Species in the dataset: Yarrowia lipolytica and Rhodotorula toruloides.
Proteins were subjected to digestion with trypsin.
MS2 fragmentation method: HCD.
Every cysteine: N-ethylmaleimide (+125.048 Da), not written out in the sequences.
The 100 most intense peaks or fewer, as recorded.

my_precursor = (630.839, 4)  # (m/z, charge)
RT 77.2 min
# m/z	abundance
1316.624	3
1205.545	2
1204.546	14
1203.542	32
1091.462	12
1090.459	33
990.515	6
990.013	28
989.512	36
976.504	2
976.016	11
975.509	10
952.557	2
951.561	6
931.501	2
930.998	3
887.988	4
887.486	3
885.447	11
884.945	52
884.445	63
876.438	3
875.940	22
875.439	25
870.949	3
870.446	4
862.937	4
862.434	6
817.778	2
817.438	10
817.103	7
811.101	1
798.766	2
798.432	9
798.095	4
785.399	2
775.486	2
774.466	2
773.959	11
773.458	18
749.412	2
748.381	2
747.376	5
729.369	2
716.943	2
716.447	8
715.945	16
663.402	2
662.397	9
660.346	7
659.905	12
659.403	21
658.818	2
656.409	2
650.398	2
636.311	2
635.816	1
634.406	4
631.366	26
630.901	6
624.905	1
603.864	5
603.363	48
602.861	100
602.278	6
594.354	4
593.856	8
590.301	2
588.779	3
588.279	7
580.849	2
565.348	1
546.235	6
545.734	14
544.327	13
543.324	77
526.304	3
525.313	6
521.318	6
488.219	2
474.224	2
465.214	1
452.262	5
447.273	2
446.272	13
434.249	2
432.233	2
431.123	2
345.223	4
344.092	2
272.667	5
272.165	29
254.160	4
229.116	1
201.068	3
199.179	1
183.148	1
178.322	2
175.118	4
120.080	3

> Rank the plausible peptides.
  AGFRVESCDLIPRPTPLPTGLR	almost certain

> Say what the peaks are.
[(120.080, "Imm-F"), (175.118, "y(1)+"), (229.116, "int. VE"), (254.160, "int. PR"), (272.165, "y(5)++"), (272.667, "y(5)++ M+1"), (344.092, "int. CD"), (345.223, "y(3)+"), (431.123, "int. SCD"), (432.233, "b(4)+"), (446.272, "y(4)+"), (447.273, "y(4)+ M+1"), (452.262, "int. PRPT"), (488.219, "b(8)++"), (525.313, "y(5)-H2O+"), (543.324, "y(5)+"), (544.327, "y(5)+ M+1"), (545.734, "b(9)++"), (546.235, "b(9)++ M+1"), (593.856, "y(11)-H2O++"), (594.354, "y(11)-H2O++ M+1"), (602.278, "b(10)++"), (602.861, "y(11)++"), (603.363, "y(11)++ M+1"), (603.864, "y(11)++ M+2"), (650.398, "y(12)-H2O++"), (656.409, "y(6)+"), (658.818, "b(11)++"), (659.403, "y(12)++"), (659.905, "y(12)++ M+1"), (660.346, "b(6)+"), (662.397, "int. PRPTPL"), (663.402, "int. PRPTPL M+1"), (715.945, "y(13)++"), (716.447, "y(13)++ M+1"), (716.943, "y(13)++ M+2"), (729.369, "b(7)-H2O+"), (747.376, "b(7)+"), (748.381, "b(7)+ M+1"), (773.458, "y(14)++"), (773.959, "y(14)++ M+1"), (774.466, "y(14)++ M+2"), (785.399, "b(13)++"), (798.095, "y(20)+++"), (798.432, "y(20)+++ M+1"), (798.766, "y(20)+++ M+2"), (817.103, "y(21)+++"), (817.438, "y(21)+++ M+1"), (817.778, "y(21)+++ M+2"), (875.439, "b(15)-H2O++"), (875.940, "b(15)-H2O++ M+1"), (876.438, "b(15)-H2O++ M+2"), (884.445, "b(15)++"), (884.945, "b(15)++ M+1"), (885.447, "b(15)++ M+2"), (887.486, "y(15)++"), (887.988, "y(15)++ M+1"), (930.998, "y(16)++"), (931.501, "y(16)++ M+1"), (951.561, "y(9)+"), (952.557, "y(9)+ M+1"), (989.512, "b(17)++"), (990.013, "b(17)++ M+1"), (990.515, "b(17)++ M+2"), (1090.459, "b(9)+"), (1091.462, "b(9)+ M+1"), (1203.542, "b(10)+"), (1204.546, "b(10)+ M+1"), (1205.545, "b(10)+ M+2"), (1316.624, "b(11)+")]

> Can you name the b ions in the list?
b4, b6, b7, b8, b9, b10, b11, b13, b15 and b17.